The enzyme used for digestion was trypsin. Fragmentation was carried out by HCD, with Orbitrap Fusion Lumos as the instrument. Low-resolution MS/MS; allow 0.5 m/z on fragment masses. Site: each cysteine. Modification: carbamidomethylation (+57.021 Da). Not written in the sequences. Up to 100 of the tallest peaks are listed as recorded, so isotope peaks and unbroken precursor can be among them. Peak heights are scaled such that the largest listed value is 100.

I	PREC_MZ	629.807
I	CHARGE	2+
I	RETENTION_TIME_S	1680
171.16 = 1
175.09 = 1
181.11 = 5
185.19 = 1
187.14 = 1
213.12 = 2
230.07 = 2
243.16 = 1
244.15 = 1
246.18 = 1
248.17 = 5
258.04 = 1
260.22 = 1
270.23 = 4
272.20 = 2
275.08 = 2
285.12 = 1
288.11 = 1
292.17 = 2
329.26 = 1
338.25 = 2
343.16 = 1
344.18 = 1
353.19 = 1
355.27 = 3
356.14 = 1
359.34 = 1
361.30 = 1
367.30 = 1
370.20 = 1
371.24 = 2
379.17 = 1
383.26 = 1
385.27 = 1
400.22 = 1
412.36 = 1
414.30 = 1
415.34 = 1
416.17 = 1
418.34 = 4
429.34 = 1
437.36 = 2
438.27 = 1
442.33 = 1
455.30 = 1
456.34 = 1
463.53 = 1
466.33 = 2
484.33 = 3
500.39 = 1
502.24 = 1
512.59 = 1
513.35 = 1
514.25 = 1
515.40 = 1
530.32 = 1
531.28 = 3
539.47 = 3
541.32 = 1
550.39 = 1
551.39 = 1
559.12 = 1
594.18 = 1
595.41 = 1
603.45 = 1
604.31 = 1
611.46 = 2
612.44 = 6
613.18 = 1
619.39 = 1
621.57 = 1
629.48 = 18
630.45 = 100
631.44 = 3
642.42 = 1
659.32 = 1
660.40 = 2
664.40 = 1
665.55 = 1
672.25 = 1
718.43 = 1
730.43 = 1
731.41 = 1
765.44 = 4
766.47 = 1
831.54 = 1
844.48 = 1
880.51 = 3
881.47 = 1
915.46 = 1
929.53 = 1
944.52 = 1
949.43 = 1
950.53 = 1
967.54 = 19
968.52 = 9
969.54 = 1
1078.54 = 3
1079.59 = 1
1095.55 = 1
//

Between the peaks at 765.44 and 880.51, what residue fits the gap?
The distance between the peaks is 115.07, which fits the residue mass of aspartate (D), 115.03.

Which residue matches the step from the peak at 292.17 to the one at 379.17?
Observed difference: 87.00. Matching residue: serine (S). Residue mass: 87.03.

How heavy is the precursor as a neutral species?
1257.599 Da [(m/z − 1.00728) × 2].

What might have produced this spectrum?
YQSDTNLVYR (secure)

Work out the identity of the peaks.
175.09,y1
338.25,y2
437.36,y3
550.39,y4
664.40,y5
765.44,y6
880.51,y7
967.54,y8
484.33,y8(2+)
1095.55,y9
292.17,b2
379.17,b3
1078.54,y9-NH3
539.47,y9-H2O(2+)
275.08,b2-NH3
361.30,b3-H2O
466.33,a4
551.39,y4 iso1
766.47,y6 iso1
881.47,y7 iso1
968.52,y8 iso1
1079.59,y9-NH3 iso1

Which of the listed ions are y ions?
y1, y2, y3, y4, y5, y6, y7, y8 and y9.

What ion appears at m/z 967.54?
You are looking at y8 at m/z 967.54, which corresponds to the last 8 residues (SDTNLVYR), charge 1+.